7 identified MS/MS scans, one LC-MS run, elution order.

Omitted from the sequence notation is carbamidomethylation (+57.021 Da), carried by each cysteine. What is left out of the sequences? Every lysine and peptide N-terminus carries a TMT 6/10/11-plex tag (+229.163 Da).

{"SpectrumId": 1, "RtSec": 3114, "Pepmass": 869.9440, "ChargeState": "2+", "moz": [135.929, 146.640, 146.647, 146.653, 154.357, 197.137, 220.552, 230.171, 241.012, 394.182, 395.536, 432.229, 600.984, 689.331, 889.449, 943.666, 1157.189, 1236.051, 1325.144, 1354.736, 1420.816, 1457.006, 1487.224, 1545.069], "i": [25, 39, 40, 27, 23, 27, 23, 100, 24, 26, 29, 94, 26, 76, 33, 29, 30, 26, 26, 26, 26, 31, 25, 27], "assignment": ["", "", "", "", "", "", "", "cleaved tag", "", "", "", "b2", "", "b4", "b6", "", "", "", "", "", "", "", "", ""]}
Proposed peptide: SDQELSEEESK
Estimated probability: 0.90

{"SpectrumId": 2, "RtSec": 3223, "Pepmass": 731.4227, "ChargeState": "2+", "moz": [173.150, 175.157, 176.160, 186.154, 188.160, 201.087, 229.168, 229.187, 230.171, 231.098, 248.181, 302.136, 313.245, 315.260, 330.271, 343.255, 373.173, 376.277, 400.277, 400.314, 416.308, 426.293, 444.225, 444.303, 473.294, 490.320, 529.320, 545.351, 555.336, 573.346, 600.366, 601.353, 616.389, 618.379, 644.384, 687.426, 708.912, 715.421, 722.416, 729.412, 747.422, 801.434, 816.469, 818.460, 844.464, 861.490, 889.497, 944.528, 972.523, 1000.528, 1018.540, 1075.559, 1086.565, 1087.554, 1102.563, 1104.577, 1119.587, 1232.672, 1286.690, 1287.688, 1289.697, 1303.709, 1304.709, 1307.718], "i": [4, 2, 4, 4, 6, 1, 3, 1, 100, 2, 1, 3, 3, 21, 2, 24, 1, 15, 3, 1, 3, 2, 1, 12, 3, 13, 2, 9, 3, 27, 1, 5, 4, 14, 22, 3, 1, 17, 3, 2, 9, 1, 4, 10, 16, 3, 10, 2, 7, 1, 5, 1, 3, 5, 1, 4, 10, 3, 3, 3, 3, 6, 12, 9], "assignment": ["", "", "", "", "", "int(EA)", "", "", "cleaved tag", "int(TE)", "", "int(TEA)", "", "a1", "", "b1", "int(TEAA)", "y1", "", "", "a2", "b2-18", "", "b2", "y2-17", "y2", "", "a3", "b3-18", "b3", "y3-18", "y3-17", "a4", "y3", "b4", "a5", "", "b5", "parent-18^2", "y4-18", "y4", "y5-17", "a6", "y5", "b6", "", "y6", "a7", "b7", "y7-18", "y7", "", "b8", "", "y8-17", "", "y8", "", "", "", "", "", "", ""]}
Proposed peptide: LTEAAEQNK
Estimated probability: 0.99

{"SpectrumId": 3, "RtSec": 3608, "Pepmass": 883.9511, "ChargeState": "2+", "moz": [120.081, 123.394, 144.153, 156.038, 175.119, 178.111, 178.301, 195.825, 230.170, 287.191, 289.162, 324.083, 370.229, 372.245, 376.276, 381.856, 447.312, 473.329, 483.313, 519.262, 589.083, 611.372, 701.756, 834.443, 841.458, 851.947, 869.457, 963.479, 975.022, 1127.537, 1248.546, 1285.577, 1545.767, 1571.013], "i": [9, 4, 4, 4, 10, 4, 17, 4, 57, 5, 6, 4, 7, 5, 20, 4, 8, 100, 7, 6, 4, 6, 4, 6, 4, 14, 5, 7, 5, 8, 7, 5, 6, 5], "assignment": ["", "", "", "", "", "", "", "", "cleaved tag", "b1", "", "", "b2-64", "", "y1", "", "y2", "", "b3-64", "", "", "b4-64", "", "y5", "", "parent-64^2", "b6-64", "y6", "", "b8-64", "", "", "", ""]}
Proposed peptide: GM[Oxidation]LQEEEEEAK
Estimated probability: 0.90

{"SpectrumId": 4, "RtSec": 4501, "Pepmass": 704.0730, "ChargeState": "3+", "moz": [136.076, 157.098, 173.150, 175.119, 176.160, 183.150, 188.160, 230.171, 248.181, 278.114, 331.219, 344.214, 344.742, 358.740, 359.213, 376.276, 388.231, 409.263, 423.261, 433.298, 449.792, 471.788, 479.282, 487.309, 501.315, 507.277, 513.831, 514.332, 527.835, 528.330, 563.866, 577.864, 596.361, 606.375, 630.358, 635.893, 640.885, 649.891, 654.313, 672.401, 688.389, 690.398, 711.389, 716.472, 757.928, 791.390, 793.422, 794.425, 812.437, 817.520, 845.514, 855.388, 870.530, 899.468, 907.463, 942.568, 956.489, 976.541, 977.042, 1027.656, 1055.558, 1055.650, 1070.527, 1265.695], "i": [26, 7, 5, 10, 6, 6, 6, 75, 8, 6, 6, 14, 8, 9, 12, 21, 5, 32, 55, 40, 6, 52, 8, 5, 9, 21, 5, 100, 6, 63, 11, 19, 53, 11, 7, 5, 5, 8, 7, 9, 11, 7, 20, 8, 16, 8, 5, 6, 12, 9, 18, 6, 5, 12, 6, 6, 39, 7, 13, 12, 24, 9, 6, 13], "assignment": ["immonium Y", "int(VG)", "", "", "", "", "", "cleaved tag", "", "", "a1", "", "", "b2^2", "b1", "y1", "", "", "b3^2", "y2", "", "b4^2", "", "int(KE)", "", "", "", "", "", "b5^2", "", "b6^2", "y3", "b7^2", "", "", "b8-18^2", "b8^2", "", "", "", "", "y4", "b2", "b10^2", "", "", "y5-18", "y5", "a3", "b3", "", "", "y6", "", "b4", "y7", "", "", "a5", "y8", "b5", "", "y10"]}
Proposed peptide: EKEPIVGSTDYGK
Estimated probability: 0.99
Another precursor seems to contribute: NYM[Oxidation]SNPSYNYEIVNR, charge 3, m/z 703.67; its peaks: y1 175.119 | y3 388.231 | y4 501.315 | b2 507.277 | y5 630.358 | b3 654.313 | y6 793.422 | b5 855.388 | y7 907.463 | y8 1070.527

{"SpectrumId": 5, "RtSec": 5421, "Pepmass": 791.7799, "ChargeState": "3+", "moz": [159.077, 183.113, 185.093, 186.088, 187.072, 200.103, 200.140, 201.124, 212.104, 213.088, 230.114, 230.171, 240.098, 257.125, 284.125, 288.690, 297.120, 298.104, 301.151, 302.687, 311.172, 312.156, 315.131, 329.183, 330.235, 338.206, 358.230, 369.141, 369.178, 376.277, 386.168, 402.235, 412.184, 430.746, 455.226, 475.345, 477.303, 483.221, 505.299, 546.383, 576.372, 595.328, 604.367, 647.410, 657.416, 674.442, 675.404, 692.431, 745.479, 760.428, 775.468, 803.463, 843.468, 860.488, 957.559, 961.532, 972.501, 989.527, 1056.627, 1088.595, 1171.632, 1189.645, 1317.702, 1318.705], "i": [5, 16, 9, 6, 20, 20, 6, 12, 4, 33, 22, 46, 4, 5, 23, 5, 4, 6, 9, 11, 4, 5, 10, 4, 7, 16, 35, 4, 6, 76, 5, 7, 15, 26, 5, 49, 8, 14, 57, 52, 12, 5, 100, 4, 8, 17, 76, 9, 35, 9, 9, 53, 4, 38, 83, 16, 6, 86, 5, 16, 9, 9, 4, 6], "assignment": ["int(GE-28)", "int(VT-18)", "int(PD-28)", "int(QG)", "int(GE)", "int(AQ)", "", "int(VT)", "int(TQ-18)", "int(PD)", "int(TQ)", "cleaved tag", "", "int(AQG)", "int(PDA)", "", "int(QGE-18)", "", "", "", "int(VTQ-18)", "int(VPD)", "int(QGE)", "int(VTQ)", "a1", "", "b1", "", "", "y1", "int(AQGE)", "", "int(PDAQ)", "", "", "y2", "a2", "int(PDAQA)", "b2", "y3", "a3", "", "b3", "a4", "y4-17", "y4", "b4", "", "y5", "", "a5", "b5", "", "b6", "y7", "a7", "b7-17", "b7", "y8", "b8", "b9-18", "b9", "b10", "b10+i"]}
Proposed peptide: QFVAQGEVTQVPDAQAVK
Estimated probability: 0.99

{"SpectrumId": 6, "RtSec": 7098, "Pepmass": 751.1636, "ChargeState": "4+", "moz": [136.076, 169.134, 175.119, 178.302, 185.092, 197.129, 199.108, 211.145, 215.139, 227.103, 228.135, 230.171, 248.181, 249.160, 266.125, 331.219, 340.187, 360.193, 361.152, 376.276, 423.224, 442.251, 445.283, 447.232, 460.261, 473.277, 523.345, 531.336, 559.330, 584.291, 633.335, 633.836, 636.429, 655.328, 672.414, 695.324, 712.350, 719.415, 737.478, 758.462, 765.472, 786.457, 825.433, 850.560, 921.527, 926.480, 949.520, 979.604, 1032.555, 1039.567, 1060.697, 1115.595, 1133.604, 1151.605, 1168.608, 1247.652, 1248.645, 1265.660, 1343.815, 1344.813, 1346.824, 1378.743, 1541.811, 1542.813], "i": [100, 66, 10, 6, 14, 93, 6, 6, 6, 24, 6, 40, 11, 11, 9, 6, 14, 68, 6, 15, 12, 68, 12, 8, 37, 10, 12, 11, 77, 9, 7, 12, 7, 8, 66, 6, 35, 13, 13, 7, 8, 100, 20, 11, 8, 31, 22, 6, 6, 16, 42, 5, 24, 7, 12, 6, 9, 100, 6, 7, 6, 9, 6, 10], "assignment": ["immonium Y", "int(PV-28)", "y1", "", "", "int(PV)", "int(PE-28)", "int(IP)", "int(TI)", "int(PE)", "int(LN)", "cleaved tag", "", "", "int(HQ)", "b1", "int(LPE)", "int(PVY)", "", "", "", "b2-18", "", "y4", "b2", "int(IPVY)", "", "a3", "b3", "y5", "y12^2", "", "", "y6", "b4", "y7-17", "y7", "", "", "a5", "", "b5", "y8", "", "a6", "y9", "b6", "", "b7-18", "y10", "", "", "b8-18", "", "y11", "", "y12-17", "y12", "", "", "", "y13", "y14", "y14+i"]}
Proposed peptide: TEVLNYTTIPVYLPEITIGAHQGSR
Estimated probability: 0.99

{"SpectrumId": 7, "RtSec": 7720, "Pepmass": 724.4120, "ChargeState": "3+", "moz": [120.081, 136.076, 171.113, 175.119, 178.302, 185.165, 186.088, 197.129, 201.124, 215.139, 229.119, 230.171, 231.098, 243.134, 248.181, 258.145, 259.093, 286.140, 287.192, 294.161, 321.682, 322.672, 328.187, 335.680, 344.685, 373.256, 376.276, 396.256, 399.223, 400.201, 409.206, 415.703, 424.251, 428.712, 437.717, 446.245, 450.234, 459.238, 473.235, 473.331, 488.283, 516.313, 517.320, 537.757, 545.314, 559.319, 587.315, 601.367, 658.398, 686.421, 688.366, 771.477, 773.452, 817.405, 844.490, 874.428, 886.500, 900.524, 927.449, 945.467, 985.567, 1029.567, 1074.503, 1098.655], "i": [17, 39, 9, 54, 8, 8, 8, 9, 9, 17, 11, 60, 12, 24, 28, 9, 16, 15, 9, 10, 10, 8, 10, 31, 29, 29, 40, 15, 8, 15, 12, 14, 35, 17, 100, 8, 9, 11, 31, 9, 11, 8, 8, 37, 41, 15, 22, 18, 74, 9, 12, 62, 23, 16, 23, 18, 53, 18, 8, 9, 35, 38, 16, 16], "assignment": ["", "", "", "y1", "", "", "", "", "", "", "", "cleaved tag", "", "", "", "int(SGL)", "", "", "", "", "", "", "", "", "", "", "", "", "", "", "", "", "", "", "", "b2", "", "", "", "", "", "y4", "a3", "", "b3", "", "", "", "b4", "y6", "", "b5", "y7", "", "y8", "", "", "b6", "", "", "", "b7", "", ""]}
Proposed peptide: DTVLLEELGQASGLVLER
Estimated probability: 0.99

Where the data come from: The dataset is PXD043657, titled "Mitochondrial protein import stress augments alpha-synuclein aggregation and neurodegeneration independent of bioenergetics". Sample organism: Mus musculus. Sample details: material: spinal cord, Triton X-100 insoluble fraction; extract: 0.5% Triton X-100 insoluble fraction. Enzyme: trypsin. The peptides were measured on Orbitrap Fusion Lumos.